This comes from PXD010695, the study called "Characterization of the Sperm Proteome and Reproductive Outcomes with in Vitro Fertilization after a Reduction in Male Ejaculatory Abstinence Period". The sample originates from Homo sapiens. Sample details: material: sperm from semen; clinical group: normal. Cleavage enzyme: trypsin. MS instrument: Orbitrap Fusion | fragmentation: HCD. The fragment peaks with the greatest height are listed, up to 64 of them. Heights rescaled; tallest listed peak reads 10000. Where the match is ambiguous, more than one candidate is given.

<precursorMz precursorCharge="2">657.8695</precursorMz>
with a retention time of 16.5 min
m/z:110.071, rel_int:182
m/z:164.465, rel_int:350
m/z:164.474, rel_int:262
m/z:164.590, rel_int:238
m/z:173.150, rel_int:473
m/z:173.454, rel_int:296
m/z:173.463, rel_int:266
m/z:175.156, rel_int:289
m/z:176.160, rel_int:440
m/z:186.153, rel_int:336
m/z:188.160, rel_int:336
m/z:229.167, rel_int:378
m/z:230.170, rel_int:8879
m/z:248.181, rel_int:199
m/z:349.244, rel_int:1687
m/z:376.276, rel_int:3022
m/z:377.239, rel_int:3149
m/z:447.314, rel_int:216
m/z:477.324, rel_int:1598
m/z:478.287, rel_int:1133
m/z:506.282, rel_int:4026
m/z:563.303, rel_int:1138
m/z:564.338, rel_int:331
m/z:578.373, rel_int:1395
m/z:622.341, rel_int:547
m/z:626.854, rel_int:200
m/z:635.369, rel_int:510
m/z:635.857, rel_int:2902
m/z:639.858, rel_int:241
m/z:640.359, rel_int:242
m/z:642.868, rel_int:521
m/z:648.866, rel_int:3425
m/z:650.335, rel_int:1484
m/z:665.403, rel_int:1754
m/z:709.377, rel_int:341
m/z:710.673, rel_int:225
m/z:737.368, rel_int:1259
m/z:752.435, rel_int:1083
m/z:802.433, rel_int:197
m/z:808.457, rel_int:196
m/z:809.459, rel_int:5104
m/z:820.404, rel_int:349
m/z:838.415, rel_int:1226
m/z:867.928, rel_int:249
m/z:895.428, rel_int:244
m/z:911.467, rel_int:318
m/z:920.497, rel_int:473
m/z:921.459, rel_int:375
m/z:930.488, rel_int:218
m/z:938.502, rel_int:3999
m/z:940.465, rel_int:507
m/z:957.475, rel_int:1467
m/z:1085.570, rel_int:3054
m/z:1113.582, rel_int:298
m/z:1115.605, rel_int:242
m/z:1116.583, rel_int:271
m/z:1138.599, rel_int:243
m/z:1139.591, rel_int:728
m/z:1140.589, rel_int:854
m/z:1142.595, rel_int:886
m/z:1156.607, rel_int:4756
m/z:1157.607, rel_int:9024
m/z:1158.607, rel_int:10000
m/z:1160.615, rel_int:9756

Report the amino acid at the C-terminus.
K, lysine.

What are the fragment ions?
y1: 376.276
y2: 477.324
y3: 578.373
y4: 665.403
y5: 752.435
y6: 809.459
y7: 938.502
b1: 377.239
b2: 506.282
b3: 563.303
b4: 650.335
b5: 737.368
b6: 838.415
y7-H2O: 920.497
b6-H2O: 820.404
b7-H2O: 921.459
a1: 349.244
a2: 478.287
a4: 622.341
a5: 709.377
parent-H2O++: 648.866
intact tag: 230.170

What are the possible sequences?
(+229.16)-FEGSSTTK(+229.16)
Certainty: 0.99

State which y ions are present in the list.
y1, y2, y3, y4, y5, y6 and y7.

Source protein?
Stabilizer of axonemal microtubules 1 (SAXO1, Q8IYX7), residues 334 to 341; number of other genes with the same peptide: 1.

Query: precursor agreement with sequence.
Using the theoretical m/z of 657.8689, one obtains an error of +0.9 ppm.